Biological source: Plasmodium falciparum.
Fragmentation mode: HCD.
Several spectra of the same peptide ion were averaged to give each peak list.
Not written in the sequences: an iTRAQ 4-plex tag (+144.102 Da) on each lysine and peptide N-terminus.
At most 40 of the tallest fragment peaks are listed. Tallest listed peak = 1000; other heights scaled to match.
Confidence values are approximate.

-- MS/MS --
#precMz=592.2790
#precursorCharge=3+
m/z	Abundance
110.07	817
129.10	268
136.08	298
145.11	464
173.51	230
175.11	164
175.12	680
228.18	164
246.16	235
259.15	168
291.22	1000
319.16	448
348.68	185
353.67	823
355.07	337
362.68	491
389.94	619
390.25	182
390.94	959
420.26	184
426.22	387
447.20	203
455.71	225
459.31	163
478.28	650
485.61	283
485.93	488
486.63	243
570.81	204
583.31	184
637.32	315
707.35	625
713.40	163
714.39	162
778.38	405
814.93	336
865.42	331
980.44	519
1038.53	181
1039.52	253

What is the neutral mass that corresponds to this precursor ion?
Using (m/z − 1.00728) × 3, the mass is 1773.815 Da.

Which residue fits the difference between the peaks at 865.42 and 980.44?
The spacing of 115.02 matches aspartate (D), whose residue mass is 115.03.

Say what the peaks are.
immonium H 110.07
tag ion 145.11
y1 175.12
b5 2+ 319.16
b6-H2O 2+ 353.67
b6 2+ 362.68
b3 426.22
b8-NH3 2+ 447.20
b8 2+ 455.71
y4 478.28
b5 637.32
y6 707.35
y7 778.38
y8 865.42
y9 980.44

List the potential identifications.
HSGPNSADSANDGFVR [confident]

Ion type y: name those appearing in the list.
y1, y4, y6, y7, y8 and y9.

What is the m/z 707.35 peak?
The peak at m/z 707.35 belongs to y6, i.e. the last 6 residues (NDGFVR), charge 1+.

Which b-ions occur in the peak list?
b3, b5, b6 and b8.